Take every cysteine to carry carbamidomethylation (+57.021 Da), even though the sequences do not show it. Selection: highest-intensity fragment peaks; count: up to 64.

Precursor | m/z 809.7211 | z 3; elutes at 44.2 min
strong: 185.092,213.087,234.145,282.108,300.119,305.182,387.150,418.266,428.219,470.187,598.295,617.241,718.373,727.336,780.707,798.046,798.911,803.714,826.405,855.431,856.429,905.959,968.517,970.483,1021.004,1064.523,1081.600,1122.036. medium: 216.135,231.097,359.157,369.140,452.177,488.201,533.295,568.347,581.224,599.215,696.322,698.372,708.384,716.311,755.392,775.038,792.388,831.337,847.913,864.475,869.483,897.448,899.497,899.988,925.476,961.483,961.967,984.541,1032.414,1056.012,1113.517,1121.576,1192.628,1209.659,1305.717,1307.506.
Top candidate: SPDSTEVDSNWQLIHGQDLASK
Chance of being right: 99%
Modifications: none; Species: Psylliodes chrysocephalus
Matched peaks: {"185.092": "b2", "213.087": "internal PD", "216.135": "y2-H2O", "231.097": "internal TE", "234.145": "y2", "282.108": "b3-H2O", "300.119": "b3", "305.182": "y3", "359.157": "a4", "369.140": "b4-H2O", "387.150": "b4", "418.266": "y4", "428.219": "y8++", "470.187": "b5-H2O", "488.201": "b5", "533.295": "y5", "617.241": "b6", "698.372": "y12++", "716.311": "b7", "718.373": "y7", "755.392": "y13++", "780.707": "y21+++", "798.911": "y14++", "803.714": "precursor-H2O+++", "831.337": "b8", "847.913": "y15-NH3++", "855.431": "y8", "856.429": "y15++", "897.448": "y16-NH3++", "905.959": "y16++", "961.483": "y17-H2O++", "961.967": "y17-NH3++", "968.517": "y9", "970.483": "y17++", "1021.004": "y18++", "1032.414": "b10", "1056.012": "y19-NH3++", "1064.523": "y19++", "1081.600": "y10", "1113.517": "y20-NH3++", "1122.036": "y20++", "1192.628": "y11-NH3", "1209.659": "y11"}

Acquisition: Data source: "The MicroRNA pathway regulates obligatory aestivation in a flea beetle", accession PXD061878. Derived from Psylliodes chrysocephalus. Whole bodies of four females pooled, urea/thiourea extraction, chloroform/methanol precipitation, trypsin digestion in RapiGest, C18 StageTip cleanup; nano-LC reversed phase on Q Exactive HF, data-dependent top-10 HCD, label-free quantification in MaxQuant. The sample: material: whole body, adult females (pool of 4). The proteins were cleaved with trypsin. Fragmentation type: HCD.